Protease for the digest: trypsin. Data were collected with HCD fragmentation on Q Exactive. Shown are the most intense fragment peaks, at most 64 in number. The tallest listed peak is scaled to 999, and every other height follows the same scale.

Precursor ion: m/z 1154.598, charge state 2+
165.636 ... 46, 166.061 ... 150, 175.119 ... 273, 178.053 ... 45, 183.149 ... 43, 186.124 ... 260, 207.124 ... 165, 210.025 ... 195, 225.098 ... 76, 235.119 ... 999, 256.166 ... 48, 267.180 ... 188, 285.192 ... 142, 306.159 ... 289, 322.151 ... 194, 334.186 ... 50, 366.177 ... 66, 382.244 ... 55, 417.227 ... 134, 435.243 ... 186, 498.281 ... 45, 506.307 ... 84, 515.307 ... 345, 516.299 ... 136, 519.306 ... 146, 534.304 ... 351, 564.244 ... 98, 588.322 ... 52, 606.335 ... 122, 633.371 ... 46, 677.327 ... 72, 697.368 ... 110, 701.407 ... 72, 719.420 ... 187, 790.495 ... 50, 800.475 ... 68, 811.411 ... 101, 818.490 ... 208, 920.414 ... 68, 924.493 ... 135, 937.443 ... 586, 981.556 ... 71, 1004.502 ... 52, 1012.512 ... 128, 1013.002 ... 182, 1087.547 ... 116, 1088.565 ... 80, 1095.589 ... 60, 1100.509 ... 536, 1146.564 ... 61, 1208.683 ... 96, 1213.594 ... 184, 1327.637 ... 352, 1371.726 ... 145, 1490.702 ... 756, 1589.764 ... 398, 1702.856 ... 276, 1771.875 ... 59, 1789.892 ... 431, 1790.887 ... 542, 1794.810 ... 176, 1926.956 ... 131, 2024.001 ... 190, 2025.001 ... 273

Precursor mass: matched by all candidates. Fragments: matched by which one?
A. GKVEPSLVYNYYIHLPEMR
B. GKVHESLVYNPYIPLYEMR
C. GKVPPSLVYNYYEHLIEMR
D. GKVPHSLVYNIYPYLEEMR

Answer: D, GKVPHSLVYNIYPYLEEMR.

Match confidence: 0.99
Explained peaks: 235.12 [internal-PH], 1490.70 [y11], 937.44 [y7], 1790.89 [y14 isotope], 1100.51 [y8], 1789.89 [y14], 1589.76 [y12], 1327.64 [y10], 534.30 [internal-PHSLV], 306.16 [y2], 1702.86 [y13], 175.12 [y1], 2025.00 [y16 isotope], 186.12 [b2], 818.49 [b8], 322.15 [internal-PHS], 2024.00 [y16], 267.18 [b3-H2O], 719.42 [b7], 1213.59 [y9], 207.12 [internal-PH-CO], 519.31 [b5], 1371.73 [b12], 285.19 [b3], 1926.96 [y15], 1012.51 [y16 2+], 606.34 [b6], 697.37 [internal-PHSLVY], 564.24 [y4], 1208.68 [b11], 225.10 [internal-HS], 701.41 [b7-H2O], 677.33 [y5], 981.56 [b9], 920.41 [y7-NH3], 800.48 [b8-H2O], 1095.59 [b10], 1771.88 [y14-H2O], 382.24 [b4], 588.32 [b6-H2O], 790.50 [a8], 334.19 [internal-VPH]